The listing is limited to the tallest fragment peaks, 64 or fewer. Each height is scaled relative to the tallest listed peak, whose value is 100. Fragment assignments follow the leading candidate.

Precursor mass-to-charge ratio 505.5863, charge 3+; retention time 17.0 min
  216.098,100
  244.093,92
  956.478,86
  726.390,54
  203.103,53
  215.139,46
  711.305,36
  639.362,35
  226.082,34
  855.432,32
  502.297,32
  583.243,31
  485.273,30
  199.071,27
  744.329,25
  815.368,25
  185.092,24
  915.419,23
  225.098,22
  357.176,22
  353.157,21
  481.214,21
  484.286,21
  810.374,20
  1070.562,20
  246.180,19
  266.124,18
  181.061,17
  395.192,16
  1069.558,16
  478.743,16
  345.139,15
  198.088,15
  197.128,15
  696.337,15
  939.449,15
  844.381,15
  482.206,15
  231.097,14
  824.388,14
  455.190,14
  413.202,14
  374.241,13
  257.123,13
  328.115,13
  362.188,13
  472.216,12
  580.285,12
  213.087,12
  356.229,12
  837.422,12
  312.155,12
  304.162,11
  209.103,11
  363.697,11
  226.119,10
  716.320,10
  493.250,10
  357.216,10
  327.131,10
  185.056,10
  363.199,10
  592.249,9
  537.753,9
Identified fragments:
- y2 +VK, 246.18
- y3 +Q, 374.24
- y4 +Q, 502.30
- y5 +H, 639.36
- y6 +S, 726.39
- y6++, 363.70
- y7 +E, 855.43
- y8 +T, 956.48
- y8++, 478.74
- y9 +I, 1069.56
- b2 +TT, 203.10
- y3-H2O, 356.23
- y3-NH3, 357.22
- y4-H2O, 484.29
- y4-NH3, 485.27
- y7-H2O, 837.42
- y8-NH3, 939.45
- b2-H2O, 185.09
- int(TNE-H2O), 327.13
- int(TNE), 345.14
- int(SHQ), 353.16
- int(NEI), 357.18
- int(TESH), 455.19
- int(SHQQ), 481.21
- int(HQQV), 493.25
- y9 iso1, 1070.56
Shortlist: {"TTNEITESHQQVK": "very strong, 99%"}
Theoretical neutral mass: 1513.7372 Da
Share of listed intensity explained: 43%
Protein match: Kinesin motor domain-containing protein (LMXM_36_5150, E9ATU9)
Residues: 411-423
Taxon: Leishmania mexicana
Observed mass: 1513.737 Da

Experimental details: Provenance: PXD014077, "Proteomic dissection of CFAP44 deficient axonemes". The specimen is from Leishmania mexicana MHOM/GT/2001/U1103. Recorded for this sample: strain: MHOM/GT/2001/U1103 Cas9 T7; material: flagellar skeletons (axonemes) of promastigotes; genotype: parental (Cas9 T7); extract: detergent- and salt-insoluble flagellar skeleton fraction. Protease used: trypsin. Spectra were acquired by HCD fragmentation; the instrument was Q Exactive.